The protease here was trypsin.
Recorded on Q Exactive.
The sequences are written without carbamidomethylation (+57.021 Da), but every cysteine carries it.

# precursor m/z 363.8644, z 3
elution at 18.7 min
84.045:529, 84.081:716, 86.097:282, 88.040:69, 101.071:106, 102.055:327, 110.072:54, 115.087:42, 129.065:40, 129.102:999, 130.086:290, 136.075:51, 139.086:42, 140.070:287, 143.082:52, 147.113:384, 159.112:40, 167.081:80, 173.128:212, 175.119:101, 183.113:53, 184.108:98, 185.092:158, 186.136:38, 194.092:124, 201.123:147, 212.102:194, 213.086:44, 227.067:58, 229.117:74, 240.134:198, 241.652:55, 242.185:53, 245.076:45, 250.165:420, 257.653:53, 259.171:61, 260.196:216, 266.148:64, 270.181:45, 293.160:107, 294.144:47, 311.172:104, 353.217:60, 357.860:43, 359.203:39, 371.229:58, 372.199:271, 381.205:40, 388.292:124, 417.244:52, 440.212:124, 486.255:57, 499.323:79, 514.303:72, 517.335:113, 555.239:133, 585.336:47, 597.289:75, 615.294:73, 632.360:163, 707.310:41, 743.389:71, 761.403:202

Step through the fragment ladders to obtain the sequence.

The 3+ precursor at m/z 363.8644 corresponds to a neutral mass of 1088.571 Da.

Start at 19.018 (water plus a proton) and follow the y series from the C-terminus:
y1 147.113: +128.095 = K
y2 260.196: +113.083 = L/I
y3 388.292: +128.096 = K
y4 517.335: +129.043 = E
y5 632.360: +115.025 = D
y6 761.403: +129.043 = E
Difference between MH+ and the last y ion: 328.18 = an open gap

The steps fix (328.18 Da)EDEKLK, where a mass stands for residues that they leave open. Each L may be isoleucine.

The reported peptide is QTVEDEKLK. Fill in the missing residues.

QTV accounts for the 328.18 gap (calc. 328.175).
The whole peptide comes to 1088.571 Da, against 1088.571 measured.

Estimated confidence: 99%
Peak identities: 147.113 [y1], 260.196 [y2], 388.292 [y3], 517.335 [y4], 259.171 [y4++], 632.360 [y5], 761.403 [y6], 381.205 [y6++], 129.102 [y1-H2O], 130.086 [y1-NH3], 242.185 [y2-H2O], 186.136 [y3-NH3++], 499.323 [y4-H2O], 250.165 [y4-H2O++], 743.389 [y6-H2O], 372.199 [y6-H2O++], 212.102 [b2-H2O], 213.086 [b2-NH3], 311.172 [b3-H2O], 440.212 [b4-H2O], 555.239 [b5-H2O], 101.071 [a1], 357.860 [p-H2O+++], 353.217 [int(EKL-H2O)], 371.229 [int(EKL)], 486.255 [int(DEKL)], 84.045 [imm. E-H2O], 84.081 [imm. K-NH3], 86.097 [imm. L/I], 88.040 [imm. D], 102.055 [imm. E]